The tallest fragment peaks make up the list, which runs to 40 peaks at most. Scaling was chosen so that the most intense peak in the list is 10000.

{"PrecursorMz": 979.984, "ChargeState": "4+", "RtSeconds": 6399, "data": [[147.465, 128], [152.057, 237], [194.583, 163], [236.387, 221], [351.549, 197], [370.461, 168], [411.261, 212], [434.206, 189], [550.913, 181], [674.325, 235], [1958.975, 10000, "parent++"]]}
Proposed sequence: M[Oxidation]MTHSTWQVGLSVTLTGGAM[Oxidation]FIGLMVGGVLADRYER, very weak / M[Oxidation]MTHSTWQVGLSVTLTGGAMFIGLM[Oxidation]VGGVLADRYER, very weak / MMTHSTWQVGLSVTLTGGAM[Oxidation]FIGLM[Oxidation]VGGVLADRYER, very weak / M[Oxidation]M[Oxidation]THSTWQVGLSVTLTGGAMFIGLMVGGVLADRYER, very weak
Localization is not certain.

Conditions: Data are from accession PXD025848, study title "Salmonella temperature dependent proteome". The specimen is from Salmonella enterica subsp. enterica serovar Typhimurium str. 14028S. The sample: strain: 14028s (NCTC 12023); genotype: wild type; material: whole cell lysate; treatment: growth temperature 20 °C; medium: LB medium. The peptides come from proteins digested with trypsin. Analysis was carried out on Q Exactive.